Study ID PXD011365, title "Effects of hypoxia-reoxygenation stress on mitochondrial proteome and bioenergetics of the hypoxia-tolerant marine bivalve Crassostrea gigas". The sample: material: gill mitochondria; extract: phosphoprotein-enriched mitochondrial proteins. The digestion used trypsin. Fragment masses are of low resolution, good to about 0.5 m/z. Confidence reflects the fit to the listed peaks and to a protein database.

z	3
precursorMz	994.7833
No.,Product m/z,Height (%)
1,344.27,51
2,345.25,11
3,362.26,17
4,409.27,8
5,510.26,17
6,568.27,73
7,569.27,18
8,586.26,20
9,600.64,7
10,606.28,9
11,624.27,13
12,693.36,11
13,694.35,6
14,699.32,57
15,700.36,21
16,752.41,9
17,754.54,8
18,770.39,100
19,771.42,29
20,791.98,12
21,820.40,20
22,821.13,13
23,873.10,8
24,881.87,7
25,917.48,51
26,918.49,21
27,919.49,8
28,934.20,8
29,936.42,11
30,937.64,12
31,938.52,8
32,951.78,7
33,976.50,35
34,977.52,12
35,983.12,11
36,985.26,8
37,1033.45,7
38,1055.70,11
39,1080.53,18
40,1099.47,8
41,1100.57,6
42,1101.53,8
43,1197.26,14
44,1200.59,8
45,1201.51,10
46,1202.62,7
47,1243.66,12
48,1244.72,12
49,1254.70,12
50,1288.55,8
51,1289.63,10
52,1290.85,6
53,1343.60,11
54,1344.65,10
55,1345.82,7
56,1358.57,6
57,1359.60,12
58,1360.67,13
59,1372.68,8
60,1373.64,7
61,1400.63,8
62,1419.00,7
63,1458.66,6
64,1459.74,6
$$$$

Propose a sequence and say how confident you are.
{"C[+57.0215]EGENPADKDNIGPIEYYPQGGFHFK": "99%"}

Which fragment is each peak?
344.27 is b6++ | 791.98 is y13++ | 820.40 is y7 | 917.48 is y8 | 918.49 is y8 isotope | 934.20 is y16++ | 951.78 is b17++ | 1033.45 is b18++ | 1055.70 is y18++ | 1080.53 is y9 | 1099.47 is b10-NH3 | 1100.57 is b10-NH3 isotope | 1197.26 is y21++ | 1243.66 is y10 | 1244.72 is y10 isotope | 1343.60 is b12 | 1344.65 is b12 isotope | 1372.68 is y11 | 1373.64 is y11 isotope | 1400.63 is b13 | 1419.00 is b25++

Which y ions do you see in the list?
y7, y8, y9, y10, y11, y13, y16, y18 and y21.

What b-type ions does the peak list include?
b6, b12, b13, b17, b18 and b25.